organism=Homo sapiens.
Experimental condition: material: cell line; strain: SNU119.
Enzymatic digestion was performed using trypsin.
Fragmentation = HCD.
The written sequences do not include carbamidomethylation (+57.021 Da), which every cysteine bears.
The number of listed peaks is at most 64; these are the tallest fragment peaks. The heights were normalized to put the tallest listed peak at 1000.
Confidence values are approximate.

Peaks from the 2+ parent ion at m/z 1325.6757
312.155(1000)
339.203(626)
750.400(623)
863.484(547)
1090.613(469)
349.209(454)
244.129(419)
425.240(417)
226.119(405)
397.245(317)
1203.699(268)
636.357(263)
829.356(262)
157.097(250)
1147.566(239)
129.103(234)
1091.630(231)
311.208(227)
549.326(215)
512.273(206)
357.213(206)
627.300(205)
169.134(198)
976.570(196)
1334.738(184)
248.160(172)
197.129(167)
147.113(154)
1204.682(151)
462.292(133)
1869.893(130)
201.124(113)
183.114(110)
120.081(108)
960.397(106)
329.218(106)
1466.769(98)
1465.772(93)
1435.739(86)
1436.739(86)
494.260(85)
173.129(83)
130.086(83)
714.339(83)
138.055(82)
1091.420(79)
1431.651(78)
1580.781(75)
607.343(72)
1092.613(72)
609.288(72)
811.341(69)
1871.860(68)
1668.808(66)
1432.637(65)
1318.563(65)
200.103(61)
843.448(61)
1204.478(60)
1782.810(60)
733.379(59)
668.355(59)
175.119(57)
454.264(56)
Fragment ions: y1 147.113, y2 248.160, y3 349.209, y4 462.292, y5 549.326, y6 636.357, y7 750.400, y8 863.484, y9 976.570, y10 1090.613, y11 1203.699, y12 1334.738, y13 1465.772, y17 1869.893, y21 2+ 1147.566, b1 157.097, b2 244.129, b3 357.213, b4 454.264, b6 668.355, y1-NH3 130.086, b2-H2O 226.119, b3-H2O 339.203, a1 129.103, a3 329.218, int PV-CO 169.134, int SI-CO 173.129, int SI-H2O 183.114, int PV 197.129, int SI 201.124, int PVD 312.155, int SIPV 397.245, int IPVD 425.240, int PVDIS 512.273, int PVDISD 627.300, y13 13C 1466.769
Candidate peptides:
1) [Carbamyl]-ISIPVDISDSDMMLNIINSSITTK 0.99
Modifications: carbamylation on the N-terminus | Chemical formula: C112H192N28O41S2 | Intensity explained: 78% | Neutral mass: 2649.337 Da